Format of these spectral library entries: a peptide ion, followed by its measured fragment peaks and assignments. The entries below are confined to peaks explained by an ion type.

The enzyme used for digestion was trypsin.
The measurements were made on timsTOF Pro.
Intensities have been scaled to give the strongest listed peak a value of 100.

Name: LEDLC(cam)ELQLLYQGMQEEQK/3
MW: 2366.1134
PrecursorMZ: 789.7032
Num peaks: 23
275.163 6 y2
292.124 6 internal YQ
358.163 6 b3
405.206 11 internal LYQ
489.215 20 y8^2
518.188 10 internal EDLC(cam)
533.248 8 y4
570.748 25 y9^2
631.267 17 b5
643.295 9 y5-18
661.305 12 y5
683.827 6 y11^2
747.855 8 y12^2
792.344 11 y6
849.368 100 y7
873.389 21 b7
960.410 13 y8-17
977.436 23 y8
1001.450 42 b8
1096.501 10 b9-18
1114.535 32 b9
1123.450 7 y9-17
1140.488 33 y9
Confidence: confident, 99%

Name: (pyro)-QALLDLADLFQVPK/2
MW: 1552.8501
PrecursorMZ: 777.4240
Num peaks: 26
244.163 22 y2
296.158 10 b3
342.200 26 internal LLD
343.229 16 y3
381.249 18 a4
389.215 4 internal LFQ
409.240 29 b4
413.234 3 internal ALLD
447.220 4 internal ADLF
471.286 12 y4
496.269 3 a5
504.238 12 internal DLFQ
524.266 100 b5
618.353 30 y5
637.350 41 b6
690.367 2 b7-18
708.383 18 b7
731.438 20 y6
805.395 3 b8-18
823.416 20 b8
846.463 62 y7
917.498 74 y8
936.500 12 b9
1030.581 37 y9
1083.564 3 b10
1145.605 30 y10
Confidence: confident, 99%

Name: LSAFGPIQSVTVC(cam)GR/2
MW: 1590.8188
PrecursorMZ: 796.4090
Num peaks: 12
476.246 40 b5
587.305 61 y11^2
592.277 27 y5
660.835 59 y12^2
661.343 64 y12^2 iso1
686.381 24 b7
691.350 25 y6
696.348 29 y13^2
778.373 72 y7
906.437 100 y8
1116.572 91 y10
1173.590 48 y11
Confidence: confident, 99%

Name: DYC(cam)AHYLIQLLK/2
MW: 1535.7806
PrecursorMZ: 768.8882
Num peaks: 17
251.100 44 a2
260.197 93 y2
279.098 23 b2
484.307 29 y4-17
501.336 100 y4
510.153 42 b4
527.293 28 internal HYLI
574.242 21 b9-17^2
614.428 35 y5
629.849 84 y10^2
647.216 92 b5
711.373 48 y11^2
727.505 69 y6
760.392 31 prec-17^2
782.290 25 a6
810.280 69 b6
1027.607 55 y8
Confidence: confident, 99%